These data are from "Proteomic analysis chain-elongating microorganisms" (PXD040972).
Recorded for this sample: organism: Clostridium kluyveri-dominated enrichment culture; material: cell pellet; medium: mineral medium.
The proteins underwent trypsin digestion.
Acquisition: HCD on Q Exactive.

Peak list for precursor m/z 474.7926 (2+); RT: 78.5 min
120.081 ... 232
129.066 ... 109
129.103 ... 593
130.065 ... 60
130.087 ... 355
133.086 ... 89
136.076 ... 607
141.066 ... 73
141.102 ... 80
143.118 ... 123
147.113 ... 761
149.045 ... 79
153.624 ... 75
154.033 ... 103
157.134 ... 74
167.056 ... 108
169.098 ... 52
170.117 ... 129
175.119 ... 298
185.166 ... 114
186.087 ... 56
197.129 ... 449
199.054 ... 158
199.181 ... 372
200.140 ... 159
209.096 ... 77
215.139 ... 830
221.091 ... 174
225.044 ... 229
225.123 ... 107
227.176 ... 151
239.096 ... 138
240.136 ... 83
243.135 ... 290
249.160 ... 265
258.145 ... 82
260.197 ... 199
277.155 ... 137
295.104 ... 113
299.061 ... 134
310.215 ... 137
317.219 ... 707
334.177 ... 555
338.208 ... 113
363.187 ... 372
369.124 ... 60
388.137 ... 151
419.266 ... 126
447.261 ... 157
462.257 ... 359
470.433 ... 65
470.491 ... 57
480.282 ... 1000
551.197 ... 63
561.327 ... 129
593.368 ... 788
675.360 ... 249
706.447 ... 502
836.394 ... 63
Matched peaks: 147.113 is y1; 260.197 is y2; 317.219 is y3; 480.282 is y4; 593.368 is y5; 706.447 is y6; 243.135 is b2; 129.103 is y1-H2O; 130.087 is y1-NH3; 225.123 is b2-H2O; 338.208 is b3-H2O; 215.139 is a2; 199.181 is internal LI-CO; 221.091 is internal YG; 227.176 is internal LI; 249.160 is internal IY-CO; 277.155 is internal IY; 334.177 is internal IYG; 447.261 is internal IIYG; 136.076 is Y immonium
Top candidate: ELIIYGLK - firm, 99%
Modified residues: none
Elemental formula: C46H77N9O12
Mass error: +1.6 ppm
Share of listed intensity explained: 62%
Cleavages seen: 6 of 7
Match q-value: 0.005
Precursor neutral mass: 947.571 Da
Order not fixed by the main ion series: E1-L2